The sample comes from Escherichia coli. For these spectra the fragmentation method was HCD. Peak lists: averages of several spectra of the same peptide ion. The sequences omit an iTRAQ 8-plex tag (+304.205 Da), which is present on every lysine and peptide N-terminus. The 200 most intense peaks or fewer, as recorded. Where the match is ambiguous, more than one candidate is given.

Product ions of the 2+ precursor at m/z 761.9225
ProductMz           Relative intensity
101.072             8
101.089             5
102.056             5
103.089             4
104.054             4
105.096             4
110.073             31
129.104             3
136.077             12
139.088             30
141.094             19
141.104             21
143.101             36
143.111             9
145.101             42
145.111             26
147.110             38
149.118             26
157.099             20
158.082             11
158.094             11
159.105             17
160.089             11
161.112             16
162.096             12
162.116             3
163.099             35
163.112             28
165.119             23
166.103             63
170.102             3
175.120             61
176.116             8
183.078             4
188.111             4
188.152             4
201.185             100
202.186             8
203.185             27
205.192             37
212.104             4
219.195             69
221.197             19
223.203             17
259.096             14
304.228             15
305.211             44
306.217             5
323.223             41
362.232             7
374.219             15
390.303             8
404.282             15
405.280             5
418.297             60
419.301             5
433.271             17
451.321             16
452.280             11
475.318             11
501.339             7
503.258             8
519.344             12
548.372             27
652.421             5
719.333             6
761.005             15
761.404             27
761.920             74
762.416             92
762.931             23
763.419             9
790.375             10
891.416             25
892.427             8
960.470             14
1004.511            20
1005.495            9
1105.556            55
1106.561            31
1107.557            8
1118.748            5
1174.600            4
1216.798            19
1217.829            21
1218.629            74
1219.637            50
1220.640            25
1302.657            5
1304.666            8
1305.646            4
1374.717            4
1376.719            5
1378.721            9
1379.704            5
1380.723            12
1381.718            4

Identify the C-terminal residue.
Arginine, symbol R.

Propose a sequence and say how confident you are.
LTLTASEEQAR 99%

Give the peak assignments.
101.072 [imm. Q]; 102.056 [imm. E]; 158.094 [y1-NH3]; 175.120 [y1]; 305.211 [tag ion]; 306.217 [tag ion iso1]; 374.219 [y3]; 390.303 [a1]; 418.297 [b1]; 419.301 [b1 iso1]; 501.339 [b2-H2O]; 503.258 [y4]; 519.344 [b2]; 719.333 [y6]; 761.920 [parent++]; 762.416 [parent++ iso1]; 790.375 [y7]; 891.416 [y8]; 892.427 [y8 iso1]; 1004.511 [y9]; 1105.556 [y10]; 1106.561 [y10 iso1]; 1107.557 [y10 iso2]